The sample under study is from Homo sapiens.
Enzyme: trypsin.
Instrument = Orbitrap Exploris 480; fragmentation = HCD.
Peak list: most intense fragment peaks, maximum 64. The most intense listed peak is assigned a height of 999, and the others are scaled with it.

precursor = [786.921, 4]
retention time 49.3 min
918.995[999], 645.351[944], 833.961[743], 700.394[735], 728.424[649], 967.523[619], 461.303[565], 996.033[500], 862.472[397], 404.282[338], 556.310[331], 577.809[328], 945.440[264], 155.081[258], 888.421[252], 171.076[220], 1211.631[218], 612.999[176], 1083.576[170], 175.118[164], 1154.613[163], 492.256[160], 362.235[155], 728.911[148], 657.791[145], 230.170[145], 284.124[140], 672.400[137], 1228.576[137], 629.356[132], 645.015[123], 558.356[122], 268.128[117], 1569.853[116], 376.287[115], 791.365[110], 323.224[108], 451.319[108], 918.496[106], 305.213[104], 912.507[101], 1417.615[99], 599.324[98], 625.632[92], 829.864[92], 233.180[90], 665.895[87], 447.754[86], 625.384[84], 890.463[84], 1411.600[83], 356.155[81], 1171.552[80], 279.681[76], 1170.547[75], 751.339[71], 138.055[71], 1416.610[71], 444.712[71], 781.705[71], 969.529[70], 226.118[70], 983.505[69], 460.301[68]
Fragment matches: 451.319 (y(1) +K[+304.2071]); 967.523 (y(14)++); 645.351 (y(14)+++); 996.033 (y(15)++ +G); 404.282 (b(1) +[+304.2071]-V); 461.303 (b(2) +G); 558.356 (b(3) +P); 728.424 (b(5) +P[+15.9949]G); 912.507 (b(7) +PS); 969.529 (b(8) +G); 1083.576 (b(9) +N); 1154.613 (b(10) +A); 1211.631 (b(11) +G); 376.287 (a(1)); 268.128 (internal-GPP[+15.9949]); 284.124 (internal-GP[+15.9949]P[+15.9949]); 356.155 (internal-PSGN); 305.213 (intact tag)
Best match: [+304.2071]-VGPP[+15.9949]GPSGNAGP[+15.9949]P[+15.9949]GP[+15.9949]P[+15.9949]GP[+15.9949]AGK[+304.2071]EGGK[+304.2071] [about even, 40%]
Observed mass: 3143.655 Da